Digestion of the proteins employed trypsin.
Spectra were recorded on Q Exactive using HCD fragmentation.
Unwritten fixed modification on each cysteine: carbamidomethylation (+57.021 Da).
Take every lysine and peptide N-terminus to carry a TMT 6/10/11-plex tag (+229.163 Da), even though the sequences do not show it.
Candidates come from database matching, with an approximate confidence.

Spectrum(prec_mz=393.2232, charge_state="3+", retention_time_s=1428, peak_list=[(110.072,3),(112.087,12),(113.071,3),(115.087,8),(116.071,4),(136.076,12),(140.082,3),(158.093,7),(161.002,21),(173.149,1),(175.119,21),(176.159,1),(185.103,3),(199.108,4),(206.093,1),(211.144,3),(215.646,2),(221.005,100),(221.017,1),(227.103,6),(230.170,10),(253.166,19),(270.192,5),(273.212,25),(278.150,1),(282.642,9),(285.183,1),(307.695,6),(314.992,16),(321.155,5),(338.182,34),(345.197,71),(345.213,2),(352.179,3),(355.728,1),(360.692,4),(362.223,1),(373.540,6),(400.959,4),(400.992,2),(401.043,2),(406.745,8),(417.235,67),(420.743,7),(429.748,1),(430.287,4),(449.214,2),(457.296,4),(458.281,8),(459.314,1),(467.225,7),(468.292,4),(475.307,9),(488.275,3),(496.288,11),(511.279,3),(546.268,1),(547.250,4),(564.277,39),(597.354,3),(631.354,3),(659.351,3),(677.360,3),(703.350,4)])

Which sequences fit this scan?
DIRPEYR
P(correct): 99%
Competing matches: nothing close

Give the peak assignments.
* 112.09 = immonium R-NH3
* 136.08 = immonium Y
* 158.09 = y1-NH3
* 175.12 = y1
* 199.11 = int PE-CO
* 227.10 = int PE
* 230.17 = whole tag
* 270.19 = int IR
* 282.64 = y4^2
* 307.70 = b3^2
* 321.16 = y2-NH3
* 338.18 = y2
* 345.20 = b1
* 352.18 = y5-NH3^2
* 360.69 = y5^2
* 417.24 = y6^2
* 420.74 = b5^2
* 430.29 = a2
* 449.21 = y3-H2O
* 458.28 = b2
* 467.23 = y3
* 496.29 = int IRPE
* 546.27 = y4-H2O
* 547.25 = y4-NH3
* 564.28 = y4
* 597.35 = b3-NH3
* 703.35 = y5-NH3

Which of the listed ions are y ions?
y1, y2, y3, y4, y5 and y6.

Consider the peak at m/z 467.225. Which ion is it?
m/z 467.225 corresponds to y3, i.e. the last 3 residues (EYR), charge 1+.

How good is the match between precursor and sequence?
Calculated m/z 393.2224 implies an error of +2.0 ppm.

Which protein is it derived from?
Nuclear factor 1 A-type (Nfia, P09414), residues 82 to 88; the same sequence is also encoded elsewhere (other genes: 1).